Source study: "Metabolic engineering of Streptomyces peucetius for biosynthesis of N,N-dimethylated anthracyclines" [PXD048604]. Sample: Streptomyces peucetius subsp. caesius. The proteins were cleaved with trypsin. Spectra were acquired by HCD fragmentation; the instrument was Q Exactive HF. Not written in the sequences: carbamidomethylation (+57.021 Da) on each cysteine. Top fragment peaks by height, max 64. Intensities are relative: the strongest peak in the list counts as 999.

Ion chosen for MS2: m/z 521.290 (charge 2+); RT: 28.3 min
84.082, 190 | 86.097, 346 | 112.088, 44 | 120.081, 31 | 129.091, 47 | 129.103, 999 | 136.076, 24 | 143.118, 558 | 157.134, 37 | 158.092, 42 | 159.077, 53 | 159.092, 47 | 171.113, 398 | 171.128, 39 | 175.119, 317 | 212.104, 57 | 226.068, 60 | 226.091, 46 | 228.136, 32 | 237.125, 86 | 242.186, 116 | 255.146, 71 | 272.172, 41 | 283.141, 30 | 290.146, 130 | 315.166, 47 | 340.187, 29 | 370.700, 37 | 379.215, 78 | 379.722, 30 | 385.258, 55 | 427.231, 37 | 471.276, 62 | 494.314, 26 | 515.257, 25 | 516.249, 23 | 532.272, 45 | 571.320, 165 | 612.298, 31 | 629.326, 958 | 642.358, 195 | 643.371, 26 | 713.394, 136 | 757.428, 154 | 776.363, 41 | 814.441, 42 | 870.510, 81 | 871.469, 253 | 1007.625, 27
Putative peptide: AVGTAAGELPR 99%
Elemental formula: C44H76N14O15; Theoretical neutral mass: 1040.5615 Da; Backbone bonds with an ion: 8 of 10; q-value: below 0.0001; Measured neutral mass: 1040.565 Da; Order not fixed by the main ion series: A1-V2, G7-E8
Fragment annotation: 86.097 imm L/I; 112.088 imm R-NH3; 143.118 a_2; 158.092 y_1-NH3; 159.077 internal GT; 171.113 b_2; 175.119 y_1; 228.136 b_3; 255.146 y_2-NH3; 272.172 y_2; 340.187 internal ELP; 385.258 y_3; 427.231 y_9-H2O 2+; 571.320 y_5; 642.358 y_6; 713.394 y_7; 814.441 y_8; 871.469 y_9